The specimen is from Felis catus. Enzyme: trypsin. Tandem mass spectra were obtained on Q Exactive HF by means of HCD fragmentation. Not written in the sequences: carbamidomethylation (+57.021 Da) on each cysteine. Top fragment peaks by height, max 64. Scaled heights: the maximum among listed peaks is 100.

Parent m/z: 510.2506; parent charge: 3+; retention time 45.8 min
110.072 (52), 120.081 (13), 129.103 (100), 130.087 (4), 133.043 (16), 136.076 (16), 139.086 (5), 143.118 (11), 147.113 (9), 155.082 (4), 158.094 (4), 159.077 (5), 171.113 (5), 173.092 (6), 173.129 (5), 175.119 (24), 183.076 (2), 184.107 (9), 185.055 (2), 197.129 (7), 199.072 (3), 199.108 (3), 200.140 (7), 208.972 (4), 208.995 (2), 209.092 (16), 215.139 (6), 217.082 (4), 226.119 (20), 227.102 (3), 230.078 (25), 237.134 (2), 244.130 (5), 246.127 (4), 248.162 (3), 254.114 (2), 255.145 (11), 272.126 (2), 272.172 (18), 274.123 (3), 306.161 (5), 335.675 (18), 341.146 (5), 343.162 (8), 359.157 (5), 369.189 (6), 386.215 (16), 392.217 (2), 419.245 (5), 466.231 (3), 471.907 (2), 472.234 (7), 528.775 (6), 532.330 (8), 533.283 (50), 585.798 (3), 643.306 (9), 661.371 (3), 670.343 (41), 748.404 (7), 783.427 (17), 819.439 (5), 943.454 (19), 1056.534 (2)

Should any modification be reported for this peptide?
No, none to report.

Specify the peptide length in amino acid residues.
Residues: 12.

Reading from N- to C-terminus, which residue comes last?
R, that is, arginine.

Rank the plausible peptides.
DKDNLCLHFNPR
Posterior probability: 98%
Not ruled out: none

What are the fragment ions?
110.072 H immonium, 120.081 F immonium, 133.043 C(cam) immonium, 158.094 y1-NH3, 175.119 y1, 226.119 b2-H2O, 227.102 b2-NH3, 230.078 int DN, 244.130 b2, 246.127 int LC-CO, 255.145 y2-NH3, 272.172 y2, 274.123 int LC, 335.675 y5++, 341.146 b3-H2O, 343.162 int DNL, 359.157 b3, 369.189 y3-NH3, 386.215 y3, 392.217 y6++, 471.907 y11+++, 472.234 y7++, 528.775 y8++, 533.283 y4, 585.798 y9++, 643.306 y10++, 670.343 y5, 783.427 y6, 943.454 y7, 1056.534 y8